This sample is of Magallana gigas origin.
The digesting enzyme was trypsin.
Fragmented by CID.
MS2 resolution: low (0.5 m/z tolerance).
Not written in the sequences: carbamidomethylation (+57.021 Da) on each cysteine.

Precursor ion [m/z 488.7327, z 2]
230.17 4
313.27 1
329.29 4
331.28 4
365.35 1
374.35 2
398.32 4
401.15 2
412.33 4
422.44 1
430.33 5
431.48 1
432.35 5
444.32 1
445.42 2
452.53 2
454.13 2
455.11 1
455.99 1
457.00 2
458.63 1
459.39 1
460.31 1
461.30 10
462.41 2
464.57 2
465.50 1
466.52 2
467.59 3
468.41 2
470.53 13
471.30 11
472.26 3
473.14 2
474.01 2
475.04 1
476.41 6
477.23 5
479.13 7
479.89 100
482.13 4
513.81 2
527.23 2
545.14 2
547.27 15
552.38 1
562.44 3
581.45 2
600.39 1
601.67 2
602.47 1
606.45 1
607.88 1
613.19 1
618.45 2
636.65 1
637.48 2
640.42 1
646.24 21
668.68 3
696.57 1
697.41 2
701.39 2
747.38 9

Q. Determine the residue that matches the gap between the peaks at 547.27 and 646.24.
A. Taking the difference yields 98.97, in agreement with valine (V), residue mass 99.07.

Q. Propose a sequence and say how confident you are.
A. DNTVDPTSK 99%

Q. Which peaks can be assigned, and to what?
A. 432.35 = y(4) | 547.27 = y(5) | 646.24 = y(6) | 747.38 = y(7) | 374.35 = y(7)²⁺ | 230.17 = b(2) | 331.28 = b(3) | 430.33 = b(4) | 545.14 = b(5) | 412.33 = b(4)-H2O | 479.89 = precursor-H2O²⁺ | 431.48 = b(4) iso1

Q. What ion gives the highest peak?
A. The annotation at m/z 479.89 is precursor-H2O²⁺, which stands for the whole peptide after loss of water.

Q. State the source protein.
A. Fibropellin-1 (A0A8W8JHD7), residues 3236 to 3244 (other genes whose proteins hold it: 1).

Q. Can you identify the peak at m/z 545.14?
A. The peak at m/z 545.14 comes from b(5), that is, the first 5 residues (DNTVD), charge 1+.

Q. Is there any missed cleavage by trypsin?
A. Missed cleavages: none.